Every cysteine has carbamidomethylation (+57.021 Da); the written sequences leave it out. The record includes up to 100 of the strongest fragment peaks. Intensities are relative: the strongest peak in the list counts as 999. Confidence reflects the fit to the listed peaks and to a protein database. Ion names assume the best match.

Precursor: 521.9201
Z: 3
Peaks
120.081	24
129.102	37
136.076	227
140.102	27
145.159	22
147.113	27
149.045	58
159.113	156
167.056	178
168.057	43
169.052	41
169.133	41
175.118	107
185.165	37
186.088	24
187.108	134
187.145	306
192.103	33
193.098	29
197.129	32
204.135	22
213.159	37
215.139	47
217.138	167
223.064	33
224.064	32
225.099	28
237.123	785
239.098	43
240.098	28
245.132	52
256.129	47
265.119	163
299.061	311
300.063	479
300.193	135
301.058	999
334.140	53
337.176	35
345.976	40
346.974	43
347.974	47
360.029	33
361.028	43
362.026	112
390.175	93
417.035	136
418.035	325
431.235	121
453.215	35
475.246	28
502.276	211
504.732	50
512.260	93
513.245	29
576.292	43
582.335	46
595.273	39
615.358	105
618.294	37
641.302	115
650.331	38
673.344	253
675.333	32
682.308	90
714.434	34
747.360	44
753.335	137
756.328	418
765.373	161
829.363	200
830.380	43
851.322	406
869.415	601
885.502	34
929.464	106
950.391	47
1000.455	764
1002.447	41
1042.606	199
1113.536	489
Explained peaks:
y1+ 175.118
y4+ 512.260
y5+ 641.302
y6+ 756.328
y7+ 869.415
y8+ 1000.455
y9+ 1113.536
b2+ 265.119
b3-H2O+ 334.140
a2+ 237.123
SVI internal 300.193
SVIM internal 431.235
immonium Y 136.076
Likeliest peptide: TYSVIMLDEAHER
Assignment confidence: 0.99
Chemical formula: C67H106N18O23S; Calculated mass: 1562.7399 Da; Precursor neutral mass: 1562.738 Da; Stretches of unproven order: T1-Y2, S3-V4, A10-E12

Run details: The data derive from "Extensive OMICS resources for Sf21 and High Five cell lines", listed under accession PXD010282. Species listed for the study: Spodoptera frugiperda and Trichoplusia ni. Conditions of this sample: strain: High Five; material: cells; extract: tryptic peptides, high pH reversed-phase prefractionated; method: MaxQuant Andromeda peak list, HCD FTMS. The digestion used trypsin. Fragment peaks have been charge-reduced to 1+ wherever their charge could be determined.